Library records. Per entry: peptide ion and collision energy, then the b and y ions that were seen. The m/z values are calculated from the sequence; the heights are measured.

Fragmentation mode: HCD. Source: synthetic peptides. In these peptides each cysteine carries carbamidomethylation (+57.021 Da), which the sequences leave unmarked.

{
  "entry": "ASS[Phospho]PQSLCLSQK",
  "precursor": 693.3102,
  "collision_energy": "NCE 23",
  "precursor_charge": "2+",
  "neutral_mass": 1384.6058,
  "ions": [[147.113,0.090,"y1"],[159.076,0.040,"b2"],[275.171,0.080,"y2"],[326.075,0.250,"b3"],[362.203,0.280,"y3"],[475.287,0.120,"y4"],[530.776,0.590,"y9^2"],[551.186,0.140,"b5"],[614.276,0.190,"y10^2"],[635.318,1.000,"y5"],[657.792,0.060,"y11^2"],[748.402,0.210,"y6"],[751.302,0.030,"b7"],[835.434,0.480,"y7"],[911.333,0.040,"b8"],[963.493,0.060,"y8"],[1024.417,0.080,"b9"],[1060.546,0.560,"y9"]]
}

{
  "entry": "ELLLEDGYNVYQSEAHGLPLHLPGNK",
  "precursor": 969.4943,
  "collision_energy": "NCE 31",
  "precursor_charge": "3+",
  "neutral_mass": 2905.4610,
  "ions": [[243.134,0.880,"b2"],[261.156,0.060,"y2"],[318.177,0.050,"y3"],[356.218,0.430,"b3"],[415.230,1.000,"y4"],[469.302,0.030,"b4"],[528.314,0.160,"y5"],[598.345,0.020,"b5"],[665.373,0.090,"y6"],[735.397,0.020,"y14^2"],[799.426,0.030,"y15^2"],[875.510,0.340,"y8"],[880.958,0.210,"y16^2"],[930.492,0.080,"y17^2"],[987.513,0.150,"y18^2"],[1045.615,0.150,"y10"],[1069.045,0.080,"y19^2"],[1097.556,0.270,"y20^2"],[1146.568,0.100,"b10"],[1155.069,0.310,"y21^2"],[1182.674,0.100,"y11"],[1219.590,0.410,"y22^2"],[1253.711,0.080,"y12"],[1276.132,0.210,"y23^2"],[1332.674,0.100,"y24^2"],[1382.754,0.050,"y13"],[1469.786,0.100,"y14"],[1597.844,0.020,"y15"],[1760.908,0.050,"y16"]]
}

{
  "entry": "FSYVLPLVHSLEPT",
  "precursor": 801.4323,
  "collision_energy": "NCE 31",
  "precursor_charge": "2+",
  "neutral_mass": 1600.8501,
  "ions": [[120.066,0.070,"y1"],[217.118,1.000,"y2"],[235.108,0.110,"b2"],[398.171,0.430,"b3"],[496.774,0.040,"y9^2"],[497.239,0.220,"b4"],[610.324,0.070,"b5"],[683.336,0.140,"y6"],[992.541,0.720,"y9"],[1105.625,0.220,"y10"],[1143.620,0.060,"b10"],[1204.694,0.060,"y11"],[1367.757,0.040,"y12"],[1385.746,0.210,"b12"]]
}